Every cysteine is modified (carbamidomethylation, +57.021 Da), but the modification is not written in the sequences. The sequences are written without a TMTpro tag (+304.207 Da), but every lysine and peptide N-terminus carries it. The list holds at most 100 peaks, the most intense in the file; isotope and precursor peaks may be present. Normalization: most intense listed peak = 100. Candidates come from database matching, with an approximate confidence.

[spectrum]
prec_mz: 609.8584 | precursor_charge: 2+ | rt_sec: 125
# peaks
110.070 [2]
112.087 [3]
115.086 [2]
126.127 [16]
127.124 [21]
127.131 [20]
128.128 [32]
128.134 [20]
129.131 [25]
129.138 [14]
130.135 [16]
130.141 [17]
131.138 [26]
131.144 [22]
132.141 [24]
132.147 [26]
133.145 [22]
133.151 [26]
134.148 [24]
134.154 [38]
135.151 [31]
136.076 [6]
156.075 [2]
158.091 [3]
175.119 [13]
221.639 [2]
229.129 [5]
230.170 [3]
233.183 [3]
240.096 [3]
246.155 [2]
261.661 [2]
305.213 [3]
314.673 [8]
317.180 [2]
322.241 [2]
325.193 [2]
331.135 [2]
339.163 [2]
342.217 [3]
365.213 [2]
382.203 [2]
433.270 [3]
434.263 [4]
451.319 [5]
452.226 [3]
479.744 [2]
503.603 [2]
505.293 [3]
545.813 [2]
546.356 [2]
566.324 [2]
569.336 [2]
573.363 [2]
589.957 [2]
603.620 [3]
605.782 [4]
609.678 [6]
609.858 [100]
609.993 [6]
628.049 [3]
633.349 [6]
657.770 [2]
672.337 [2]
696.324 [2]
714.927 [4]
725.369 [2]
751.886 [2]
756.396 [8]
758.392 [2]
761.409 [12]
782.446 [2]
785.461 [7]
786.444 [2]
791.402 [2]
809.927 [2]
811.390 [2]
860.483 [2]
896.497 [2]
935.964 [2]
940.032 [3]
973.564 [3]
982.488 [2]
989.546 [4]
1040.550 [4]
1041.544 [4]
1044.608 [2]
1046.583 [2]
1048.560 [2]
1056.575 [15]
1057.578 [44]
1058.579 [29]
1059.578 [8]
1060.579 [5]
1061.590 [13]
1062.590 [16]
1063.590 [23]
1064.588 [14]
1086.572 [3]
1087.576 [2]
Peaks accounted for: 112.09 Imm-R-NH3, 126.13 reporter, 127.12 reporter, 127.13 reporter, 128.13 reporter, 128.13 reporter, 129.13 reporter, 129.14 reporter, 130.14 reporter, 130.14 reporter, 131.14 reporter, 131.14 reporter, 132.14 reporter, 132.15 reporter, 133.15 reporter, 133.15 reporter, 134.15 reporter, 134.15 reporter, 135.15 reporter, 158.09 y1-NH3, 175.12 y1, 229.13 y2-NH3, 246.16 y2, 305.21 tag ion, 342.22 y3-NH3, 505.29 b2, 569.34 y5-NH3, 609.86 parent++, 633.35 b3, 761.41 b4, 785.46 y7, 860.48 b5, 973.56 b6, 1044.61 b7
Sequences that fit:
- EAQQVLAR [0.99]
Modified residues: only the fixed ones
Formula: C46[13C]7H92N14[15N]2O16
Precursor error: -2.5 ppm
Intensity explained: 64%
Bond coverage: 7 of 7
Protein: Ankyrin repeat domain-containing protein 35 (ANKRD35, Q8N283)
Position in protein: 742-749
Order not fixed by the main ion series: none

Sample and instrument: Species: Homo sapiens. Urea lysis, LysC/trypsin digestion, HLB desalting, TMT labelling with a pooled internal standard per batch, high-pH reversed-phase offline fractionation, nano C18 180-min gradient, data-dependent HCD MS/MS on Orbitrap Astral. Sample details: run type: fraction series; material: spinal cord tissue; extract: high-pH reversed-phase peptide fraction; fraction: 57. Cleaved with trypsin. Acquisition: HCD on Orbitrap Astral.